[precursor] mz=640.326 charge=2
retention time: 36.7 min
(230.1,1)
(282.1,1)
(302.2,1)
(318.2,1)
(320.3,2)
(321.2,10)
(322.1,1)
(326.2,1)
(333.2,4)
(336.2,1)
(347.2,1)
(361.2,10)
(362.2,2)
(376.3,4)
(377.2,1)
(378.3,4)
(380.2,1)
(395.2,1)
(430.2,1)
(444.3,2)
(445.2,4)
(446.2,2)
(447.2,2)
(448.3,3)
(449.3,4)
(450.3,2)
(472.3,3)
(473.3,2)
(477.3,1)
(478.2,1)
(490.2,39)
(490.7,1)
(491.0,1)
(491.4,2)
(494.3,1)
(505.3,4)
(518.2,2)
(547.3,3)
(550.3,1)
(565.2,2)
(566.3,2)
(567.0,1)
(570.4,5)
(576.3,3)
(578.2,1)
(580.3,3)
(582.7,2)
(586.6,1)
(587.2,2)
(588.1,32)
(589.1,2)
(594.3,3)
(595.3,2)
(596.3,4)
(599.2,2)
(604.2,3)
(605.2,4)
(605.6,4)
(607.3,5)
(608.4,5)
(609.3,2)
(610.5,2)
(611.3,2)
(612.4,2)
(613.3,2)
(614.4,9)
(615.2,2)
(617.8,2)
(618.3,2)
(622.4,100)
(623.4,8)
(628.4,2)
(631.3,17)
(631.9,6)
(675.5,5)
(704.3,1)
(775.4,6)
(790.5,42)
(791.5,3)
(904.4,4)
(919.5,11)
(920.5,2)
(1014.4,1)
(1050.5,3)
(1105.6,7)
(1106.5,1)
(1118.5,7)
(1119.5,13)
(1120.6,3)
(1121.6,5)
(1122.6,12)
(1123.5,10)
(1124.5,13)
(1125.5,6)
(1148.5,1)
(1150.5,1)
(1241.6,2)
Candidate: (+304.21)-AEAVDEGER, probability 99%
Modified residues: a TMTpro tag on the N-terminus; Cleavages seen: 7 of 8; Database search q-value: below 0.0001; Neutral mass: 1278.637 Da; Residues whose order the peaks leave open: G7-E8
Identified fragments: 361.2 y3, 362.2 y3 13C, 376.3 b1, 377.2 b1 13C, 472.3 y4-H2O, 490.2 y4, 505.3 b2, 576.3 b3, 605.2 y5, 631.3 p-H2O 2+, 675.5 b4, 775.4 y7, 790.5 b5, 791.5 b5 13C, 904.4 y8, 919.5 b6, 920.5 b6 13C, 1105.6 b8, 1106.5 b8 13C

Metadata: Species sampled: Streptomyces formicae. Experimental condition: material: whole-cell biomass; medium: SFM agar; time: 5 days growth. Cleaved with trypsin. Instrument = Orbitrap Eclipse; fragmentation = CID. MS2 resolution: low (0.5 m/z tolerance).